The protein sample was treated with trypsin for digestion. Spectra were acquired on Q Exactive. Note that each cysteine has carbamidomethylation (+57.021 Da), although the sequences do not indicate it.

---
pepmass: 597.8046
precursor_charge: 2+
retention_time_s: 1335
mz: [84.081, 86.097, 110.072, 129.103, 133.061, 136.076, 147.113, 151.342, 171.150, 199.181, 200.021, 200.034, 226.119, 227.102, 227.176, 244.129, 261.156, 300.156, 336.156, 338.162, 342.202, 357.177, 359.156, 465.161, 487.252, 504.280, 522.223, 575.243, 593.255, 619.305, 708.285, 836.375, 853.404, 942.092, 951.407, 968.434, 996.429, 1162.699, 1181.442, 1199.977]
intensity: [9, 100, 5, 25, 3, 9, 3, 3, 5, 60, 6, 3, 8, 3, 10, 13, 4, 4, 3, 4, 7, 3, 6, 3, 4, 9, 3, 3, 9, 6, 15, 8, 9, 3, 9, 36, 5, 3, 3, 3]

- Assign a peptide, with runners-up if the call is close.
  * IIDAYDKDKN: 99%

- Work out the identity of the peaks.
  84.08 -> imm K-NH3, 86.10 -> imm L/I, 133.06 -> y1, 136.08 -> imm Y, 199.18 -> a2, 227.18 -> b2, 244.13 -> y2-NH3, 261.16 -> y2, 300.16 -> int IDA, 342.20 -> b3, 359.16 -> y3-NH3, 465.16 -> int DAYD, 487.25 -> y4-NH3, 504.28 -> y4, 522.22 -> int YDKD, 619.31 -> y5, 836.38 -> y7-NH3, 853.40 -> y7, 951.41 -> y8-NH3, 968.43 -> y8

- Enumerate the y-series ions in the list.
  y1, y2, y4, y5, y7 and y8.

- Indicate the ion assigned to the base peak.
  At m/z 86.097: imm L/I, corresponding to the immonium ion of leucine or isoleucine.

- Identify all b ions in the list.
  b2 and b3.

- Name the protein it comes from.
  PhoH-like protein (ybeZ, A0A0B7GYX9, Treponema phagedenis), residues 306 to 315 (other genes whose proteins hold it: 1).